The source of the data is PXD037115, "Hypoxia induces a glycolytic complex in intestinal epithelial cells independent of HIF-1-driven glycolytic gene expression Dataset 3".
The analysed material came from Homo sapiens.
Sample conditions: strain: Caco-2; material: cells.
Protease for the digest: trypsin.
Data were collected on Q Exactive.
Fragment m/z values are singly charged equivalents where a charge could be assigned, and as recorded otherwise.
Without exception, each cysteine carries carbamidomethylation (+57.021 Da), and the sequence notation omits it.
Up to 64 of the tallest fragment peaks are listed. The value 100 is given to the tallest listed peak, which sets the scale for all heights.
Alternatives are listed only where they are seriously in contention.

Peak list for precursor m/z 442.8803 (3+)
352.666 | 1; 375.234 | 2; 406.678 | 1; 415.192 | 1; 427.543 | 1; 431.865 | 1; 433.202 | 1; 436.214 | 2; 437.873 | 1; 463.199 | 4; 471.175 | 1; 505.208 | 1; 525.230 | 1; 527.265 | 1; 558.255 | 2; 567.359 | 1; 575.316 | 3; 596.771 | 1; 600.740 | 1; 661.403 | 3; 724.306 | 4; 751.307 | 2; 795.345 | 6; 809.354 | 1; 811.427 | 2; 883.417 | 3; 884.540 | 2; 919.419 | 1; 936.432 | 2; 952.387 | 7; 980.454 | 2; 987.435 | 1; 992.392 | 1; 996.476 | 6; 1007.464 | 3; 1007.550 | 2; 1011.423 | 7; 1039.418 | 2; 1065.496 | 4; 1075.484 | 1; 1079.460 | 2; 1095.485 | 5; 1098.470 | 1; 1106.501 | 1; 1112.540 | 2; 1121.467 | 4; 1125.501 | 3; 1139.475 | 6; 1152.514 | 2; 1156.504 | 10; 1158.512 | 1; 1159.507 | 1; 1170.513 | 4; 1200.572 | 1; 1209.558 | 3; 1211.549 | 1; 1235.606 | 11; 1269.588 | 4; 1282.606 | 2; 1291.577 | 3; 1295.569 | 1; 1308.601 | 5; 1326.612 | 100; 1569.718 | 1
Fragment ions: y(3) (375.234), y(7)^2 (406.678), y(9) (996.476), y(10) (1156.504), y(11) (1269.588), b(9) (952.387), b(10) (1039.418), b(11) (1152.514), y(6)-NH3 (724.306), y(10)-NH3 (1139.475), a(10) (1011.423), precursor (1326.612)
Best match: GLCAIAQAESLR and a potassium ion in place of a proton (+37.956 Da), position not fixed by the fragments (90%)
Source protein: Small ribosomal subunit protein uS3 (RPS3, P23396)
Residues: 95-106
Protein's organism: Homo sapiens
Observed mass: 1325.619 Da